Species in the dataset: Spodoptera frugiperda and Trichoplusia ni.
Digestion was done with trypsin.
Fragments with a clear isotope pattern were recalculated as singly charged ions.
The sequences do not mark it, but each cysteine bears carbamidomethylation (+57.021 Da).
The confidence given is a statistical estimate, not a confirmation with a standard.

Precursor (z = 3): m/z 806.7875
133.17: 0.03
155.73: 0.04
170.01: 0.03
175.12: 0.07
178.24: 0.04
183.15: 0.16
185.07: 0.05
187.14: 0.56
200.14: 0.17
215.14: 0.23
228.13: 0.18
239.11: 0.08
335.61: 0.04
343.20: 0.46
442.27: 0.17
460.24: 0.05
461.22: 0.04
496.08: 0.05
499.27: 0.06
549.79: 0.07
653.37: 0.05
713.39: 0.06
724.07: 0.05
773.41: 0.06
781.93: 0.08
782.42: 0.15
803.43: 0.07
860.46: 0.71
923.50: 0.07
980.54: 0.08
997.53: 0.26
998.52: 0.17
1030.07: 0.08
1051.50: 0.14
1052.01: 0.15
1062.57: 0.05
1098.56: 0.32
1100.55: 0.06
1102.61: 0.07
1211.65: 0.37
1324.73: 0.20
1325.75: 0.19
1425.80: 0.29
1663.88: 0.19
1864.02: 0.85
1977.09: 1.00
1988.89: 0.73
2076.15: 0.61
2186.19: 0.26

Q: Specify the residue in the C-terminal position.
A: Arginine (R).

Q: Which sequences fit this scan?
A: TLQVISLTHTLLTHGSLTNVNR, probability 0.99

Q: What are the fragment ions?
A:
- 1977.09: y18
- 1864.02: y17
- 860.46: y8
- 2076.15: y19
- 187.14: a2
- 343.20: b3
- 1211.65: y11
- 1098.56: y10
- 1425.80: y13
- 997.53: y9
- 2186.19: y20-18
- 215.14: b2
- 1324.73: y12
- 1663.88: y15
- 228.13: QV internal
- 200.14: QV-28 internal
- 442.27: b4
- 781.93: y14(2+)
- 980.54: y18-17(2+)
- 239.11: TH internal
- 1030.07: y19-17(2+)
- 803.43: y7
- 175.12: y1
- 923.50: y17-18(2+)
- 1102.61: y20(2+)
- 549.79: y10(2+)
- 713.39: y13(2+)
- 773.41: y14-17(2+)
- 499.27: y9(2+)

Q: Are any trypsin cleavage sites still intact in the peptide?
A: Missed sites: 0.

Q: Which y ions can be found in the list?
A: y1, y7, y8, y9, y10, y11, y12, y13, y14, y15, y17, y18, y19 and y20.

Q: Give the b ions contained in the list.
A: b2, b3 and b4.

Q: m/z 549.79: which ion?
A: m/z: 549.79 | Ion: y10(2+) | Description: the last 10 residues (THGSLTNVNR), charge 2+